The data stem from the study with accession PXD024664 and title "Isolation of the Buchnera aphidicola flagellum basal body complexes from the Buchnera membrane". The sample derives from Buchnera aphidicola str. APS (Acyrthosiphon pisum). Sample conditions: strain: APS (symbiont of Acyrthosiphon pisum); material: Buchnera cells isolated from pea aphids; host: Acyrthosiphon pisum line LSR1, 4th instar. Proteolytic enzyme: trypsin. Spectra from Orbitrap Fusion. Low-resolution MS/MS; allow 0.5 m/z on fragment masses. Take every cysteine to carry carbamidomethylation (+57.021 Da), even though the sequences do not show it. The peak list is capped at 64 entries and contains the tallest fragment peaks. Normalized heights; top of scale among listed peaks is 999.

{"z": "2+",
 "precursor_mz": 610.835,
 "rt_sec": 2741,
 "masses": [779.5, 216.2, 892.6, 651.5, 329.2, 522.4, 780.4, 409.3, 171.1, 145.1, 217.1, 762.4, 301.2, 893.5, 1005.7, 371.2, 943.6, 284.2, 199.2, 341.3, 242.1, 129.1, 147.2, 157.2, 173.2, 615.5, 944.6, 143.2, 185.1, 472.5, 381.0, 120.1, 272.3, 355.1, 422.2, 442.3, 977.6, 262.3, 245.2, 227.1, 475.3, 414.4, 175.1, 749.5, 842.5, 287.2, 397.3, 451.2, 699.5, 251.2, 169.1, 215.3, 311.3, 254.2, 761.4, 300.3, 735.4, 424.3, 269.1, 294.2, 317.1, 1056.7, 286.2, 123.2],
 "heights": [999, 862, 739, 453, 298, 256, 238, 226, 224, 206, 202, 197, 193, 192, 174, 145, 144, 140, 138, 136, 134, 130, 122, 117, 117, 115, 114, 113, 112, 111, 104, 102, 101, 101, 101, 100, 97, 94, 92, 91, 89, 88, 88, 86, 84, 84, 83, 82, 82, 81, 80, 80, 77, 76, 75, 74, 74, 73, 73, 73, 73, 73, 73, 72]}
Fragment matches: 175.1 -> y1, 262.3 -> y2, 409.3 -> y3, 522.4 -> y4, 651.5 -> y5, 779.5 -> y6, 892.6 -> y7, 1005.7 -> y8, 145.1 -> b2, 216.2 -> b3, 329.2 -> b4, 442.3 -> b5, 699.5 -> b7, 157.2 -> y1-18, 245.2 -> y2-17, 317.1 -> y5-18^2, 761.4 -> y6-18, 762.4 -> y6-17, 311.3 -> b4-18, 424.3 -> b5-18, 301.2 -> a4, 120.1 -> Imm-F, 780.4 -> y6+i, 893.5 -> y7+i
Proposed peptide: SGALLQELFSR
Probability: 0.99
Modified residues: none; Chemical formula: C54H89N15O17; Monoisotopic mass: 1219.6561 Da; Intensity explained: 59%; Neutral mass: 1219.655 Da; Order not shown by the fragments: S1-G2